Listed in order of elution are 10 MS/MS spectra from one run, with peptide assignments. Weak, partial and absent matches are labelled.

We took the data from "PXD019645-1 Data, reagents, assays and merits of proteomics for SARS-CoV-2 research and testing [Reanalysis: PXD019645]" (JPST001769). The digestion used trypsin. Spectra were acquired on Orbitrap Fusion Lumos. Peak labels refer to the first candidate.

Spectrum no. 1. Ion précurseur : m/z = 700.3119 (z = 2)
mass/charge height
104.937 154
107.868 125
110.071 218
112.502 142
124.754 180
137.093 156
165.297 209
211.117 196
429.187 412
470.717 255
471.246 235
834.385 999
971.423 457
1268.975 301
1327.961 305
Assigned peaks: 834.39 is y7, 971.42 is y8, 429.19 is b3, 110.07 is imm. H
Candidate: YQHHSTPVC[Carbamidomethyl]DR, tentative, 60%

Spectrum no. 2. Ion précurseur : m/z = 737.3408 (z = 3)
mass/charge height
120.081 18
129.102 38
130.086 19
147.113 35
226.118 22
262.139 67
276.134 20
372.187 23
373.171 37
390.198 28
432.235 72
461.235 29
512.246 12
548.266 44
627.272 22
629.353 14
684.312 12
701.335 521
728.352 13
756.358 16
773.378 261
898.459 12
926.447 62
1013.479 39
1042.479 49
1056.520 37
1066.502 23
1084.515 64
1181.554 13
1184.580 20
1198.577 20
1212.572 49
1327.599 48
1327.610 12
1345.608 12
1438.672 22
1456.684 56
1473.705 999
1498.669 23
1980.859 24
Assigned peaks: 1184.58 is y10, 1498.67 is y13, 1980.86 is y18
Candidate: TKPAGPC[Carbamidomethyl]PGC[Carbamidomethyl]EHSQESAQLR, tentative, 60%

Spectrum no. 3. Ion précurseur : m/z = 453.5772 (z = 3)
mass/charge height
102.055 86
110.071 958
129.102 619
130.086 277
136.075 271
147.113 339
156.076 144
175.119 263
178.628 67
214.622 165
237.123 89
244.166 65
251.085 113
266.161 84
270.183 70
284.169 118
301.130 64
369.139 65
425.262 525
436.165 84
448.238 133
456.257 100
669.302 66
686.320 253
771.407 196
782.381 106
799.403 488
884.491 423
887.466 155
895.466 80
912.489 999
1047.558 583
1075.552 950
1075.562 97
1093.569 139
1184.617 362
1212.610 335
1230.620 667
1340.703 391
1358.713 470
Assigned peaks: 147.11 is y1, 284.17 is y2, 214.62 is b3(2+), 686.32 is b5, 799.40 is b6, 912.49 is b7, 1075.55 is b8, 1212.61 is b9, 129.10 is y1-H2O, 130.09 is y1-NH3, 266.16 is y2-H2O, 782.38 is b6-NH3, 895.47 is b7-NH3, 448.24 is b7-NH3(2+), 771.41 is a6, 884.49 is a7, 1047.56 is a8, 1184.62 is a9, 1358.71 is p, 301.13 is int(YH), 102.06 is imm. E, 110.07 is imm. H, 136.08 is imm. Y
Candidate: RRDEELIYHK, confident, 99%
Calculated mass: 1357.7102 Da

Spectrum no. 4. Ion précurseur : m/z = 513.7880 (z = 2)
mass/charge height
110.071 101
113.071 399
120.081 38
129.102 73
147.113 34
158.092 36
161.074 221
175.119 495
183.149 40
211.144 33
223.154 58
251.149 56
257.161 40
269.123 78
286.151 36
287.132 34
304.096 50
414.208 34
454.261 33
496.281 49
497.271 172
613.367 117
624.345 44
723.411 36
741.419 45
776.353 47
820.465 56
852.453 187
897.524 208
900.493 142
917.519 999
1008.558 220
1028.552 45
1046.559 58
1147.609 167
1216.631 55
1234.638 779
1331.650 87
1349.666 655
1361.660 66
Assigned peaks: 175.12 is y1, 613.37 is y5, 741.42 is y6, 897.52 is y7, 286.15 is b2, 414.21 is b3, 624.35 is b5, 852.45 is b7, 158.09 is y1-NH3, 723.41 is y6-H2O, 269.12 is b2-NH3
Candidate: ERQPLLDR, confident, 99%
Calculated mass: 1025.5618 Da

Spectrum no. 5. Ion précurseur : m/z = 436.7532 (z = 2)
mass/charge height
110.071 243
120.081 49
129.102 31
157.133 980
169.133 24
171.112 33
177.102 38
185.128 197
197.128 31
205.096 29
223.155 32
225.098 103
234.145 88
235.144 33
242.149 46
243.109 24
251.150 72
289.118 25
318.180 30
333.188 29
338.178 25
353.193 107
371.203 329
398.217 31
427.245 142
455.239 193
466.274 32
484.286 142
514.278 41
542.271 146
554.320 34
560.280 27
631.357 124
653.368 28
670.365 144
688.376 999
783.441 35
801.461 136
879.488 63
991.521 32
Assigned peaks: 234.15 is y2, 371.20 is y3, 484.29 is y4, 631.36 is y5, 688.38 is y6, 801.46 is y7, 185.13 is b2, 242.15 is b3, 129.10 is y1-H2O, 353.19 is y3-H2O, 466.27 is y4-H2O, 670.37 is y6-H2O, 157.13 is a2, 171.11 is int(LG), 177.10 is int(GF-CO), 205.10 is int(GF), 223.16 is int(LH-CO), 225.10 is int(HS), 251.15 is int(LH), 318.18 is int(LGF), 398.22 is int(FLH), 455.24 is int(GFLH), 110.07 is imm. H, 120.08 is imm. F
Candidate: ALGFLHSK, confident, 99%
Calculated mass: 871.4916 Da

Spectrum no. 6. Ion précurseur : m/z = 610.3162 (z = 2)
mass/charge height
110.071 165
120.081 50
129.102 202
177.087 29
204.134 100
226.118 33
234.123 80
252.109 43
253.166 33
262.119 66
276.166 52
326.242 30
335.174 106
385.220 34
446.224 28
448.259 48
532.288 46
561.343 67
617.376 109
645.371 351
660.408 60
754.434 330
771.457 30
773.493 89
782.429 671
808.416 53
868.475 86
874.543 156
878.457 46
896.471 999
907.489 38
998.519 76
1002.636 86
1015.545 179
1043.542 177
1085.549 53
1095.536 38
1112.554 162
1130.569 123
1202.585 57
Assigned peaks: 177.09 is y2, 385.22 is b3, 532.29 is b4, 645.37 is b5, 782.43 is b6, 896.47 is b7, 1043.54 is b8, 1130.57 is b9, 253.17 is b2-NH3, 878.46 is b7-H2O, 1112.55 is b9-H2O, 617.38 is a5, 754.43 is a6, 868.48 is a7, 1015.55 is a8, 234.12 is int(NF-CO), 252.11 is int(HN), 262.12 is int(NF), 110.07 is imm. H, 120.08 is imm. F
Candidate: LRDFLHNFSA, confident, 99%
Calculated mass: 1218.6146 Da

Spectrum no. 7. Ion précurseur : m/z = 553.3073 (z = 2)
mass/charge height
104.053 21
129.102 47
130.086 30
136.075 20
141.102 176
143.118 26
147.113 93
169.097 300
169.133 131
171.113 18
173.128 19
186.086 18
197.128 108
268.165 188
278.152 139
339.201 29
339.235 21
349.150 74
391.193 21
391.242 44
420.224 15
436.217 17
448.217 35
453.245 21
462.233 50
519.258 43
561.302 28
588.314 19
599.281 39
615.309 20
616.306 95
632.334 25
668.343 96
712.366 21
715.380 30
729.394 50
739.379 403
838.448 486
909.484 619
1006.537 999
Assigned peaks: 147.11 is y1, 278.15 is y2, 668.34 is y5, 739.38 is y6, 838.45 is y7, 909.48 is y8, 1006.54 is y9, 197.13 is b2, 268.17 is b3, 715.38 is b7, 129.10 is y1-H2O, 130.09 is y1-NH3, 169.13 is a2, 141.10 is int(PA-CO), 143.12 is int(AV-CO), 169.10 is int(PA), 171.11 is int(AV), 186.09 is int(AN), 339.20 is int(PAVA), 349.15 is int(ANY), 448.22 is int(VANY), 453.25 is int(PAVAN), 462.23 is int(ANYI), 616.31 is int(PAVANY), 104.05 is imm. M, 136.08 is imm. Y
Candidate: VPAVANYIMK, confident, 99%
Calculated mass: 1104.6002 Da

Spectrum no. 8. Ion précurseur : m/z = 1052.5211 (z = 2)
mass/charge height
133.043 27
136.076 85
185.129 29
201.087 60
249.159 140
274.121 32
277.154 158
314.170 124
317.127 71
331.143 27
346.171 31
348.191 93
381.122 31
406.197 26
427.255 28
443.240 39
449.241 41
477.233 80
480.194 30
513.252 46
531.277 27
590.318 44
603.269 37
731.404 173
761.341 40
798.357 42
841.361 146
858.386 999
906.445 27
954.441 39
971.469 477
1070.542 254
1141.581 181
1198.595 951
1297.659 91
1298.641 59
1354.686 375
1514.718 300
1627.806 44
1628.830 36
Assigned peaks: 443.24 is y5, 603.27 is y6, 761.34 is y8, 858.39 is y9, 971.47 is y10, 1070.54 is y11, 1141.58 is y12, 1198.60 is y13, 1297.66 is y14, 1354.69 is y15, 1514.72 is y16, 1627.81 is y17, 277.15 is b2, 348.19 is b3, 477.23 is b4, 590.32 is b5, 906.45 is b8, 841.36 is y9-NH3, 954.44 is y10-NH3, 249.16 is a2, 449.24 is a4, 185.13 is int(LA), 201.09 is int(AE), 274.12 is int(LC[Carbamidomethyl]), 314.17 is int(LAE), 317.13 is int(C[Carbamidomethyl]GV), 331.14 is int(LC[Carbamidomethyl]G), 427.26 is int(LAEL), 133.04 is imm. C(cam), 136.08 is imm. Y
Candidate: YLAELC[Carbamidomethyl]GVGAVLPGTC[Carbamidomethyl]GGGPR, confident, 99%
Calculated mass: 2103.0241 Da

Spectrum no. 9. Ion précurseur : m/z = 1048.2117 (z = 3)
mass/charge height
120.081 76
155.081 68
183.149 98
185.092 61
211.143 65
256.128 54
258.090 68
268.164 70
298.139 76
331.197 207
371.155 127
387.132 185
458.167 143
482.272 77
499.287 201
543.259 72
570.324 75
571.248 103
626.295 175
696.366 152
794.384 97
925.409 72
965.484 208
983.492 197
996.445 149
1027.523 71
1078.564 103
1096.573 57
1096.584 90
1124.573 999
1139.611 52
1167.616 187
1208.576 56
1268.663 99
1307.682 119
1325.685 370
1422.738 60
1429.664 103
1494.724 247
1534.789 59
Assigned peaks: 331.20 is y3, 499.29 is y5, 570.32 is y6, 1027.52 is y10, 1124.57 is y11, 1494.72 is y15, 482.27 is b4, 696.37 is b6, 983.49 is b8, 1096.58 is b9, 1167.62 is b10, 1268.66 is b11, 1325.69 is b12, 1422.74 is b13, 965.48 is b8-H2O, 1078.56 is b9-H2O, 1307.68 is b12-H2O, 155.08 is int(GP), 183.15 is int(PL-CO), 185.09 is int(PS), 211.14 is int(PL), 256.13 is int(TGP), 258.09 is int(PC[Carbamidomethyl]), 268.16 is int(GPL), 371.16 is int(PSAD), 626.30 is int(PPC[Carbamidomethyl]SLA)
Candidate: RPLDVDWTLATGPLLPSADPPC[Carbamidomethyl]SLAPAPSK, fairly confident, 90%
Calculated mass: 3141.6169 Da

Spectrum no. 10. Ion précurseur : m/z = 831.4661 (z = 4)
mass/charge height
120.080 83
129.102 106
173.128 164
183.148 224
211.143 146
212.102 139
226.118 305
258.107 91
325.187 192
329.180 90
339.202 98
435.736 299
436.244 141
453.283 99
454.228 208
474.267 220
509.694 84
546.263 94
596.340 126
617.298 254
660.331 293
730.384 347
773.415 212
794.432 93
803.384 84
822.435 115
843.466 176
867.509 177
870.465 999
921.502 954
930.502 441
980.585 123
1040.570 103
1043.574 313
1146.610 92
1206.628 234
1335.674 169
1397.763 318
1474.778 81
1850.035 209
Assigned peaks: 474.27 is y4, 660.33 is y6, 773.42 is y7, 870.47 is y8, 435.74 is y8(2+), 1040.57 is y10, 1397.76 is y13, 1850.04 is y17, 596.34 is b5, 822.44 is b7, 921.50 is b8, 1146.61 is b10, 183.15 is int(PI-CO), 211.14 is int(PI), 212.10 is int(PN), 226.12 is int(PQ), 258.11 is int(QE), 325.19 is int(VPQ), 339.20 is int(PIQ), 453.28 is int(PNLK), 454.23 is int(EVPQ), 120.08 is imm. F
Candidate: KPIQEPEVPQIDVPNLKPIFGIPLADAVER, fairly confident, 90%
Calculated mass: 3321.8337 Da
Probably mixed in: SLQEYLSILANAEGR (2+), giving 329.18 is b3, 546.26 is y5, 617.30 is y6, 730.38 is y7, 843.47 is y8, 930.50 is y9, 1043.57 is y10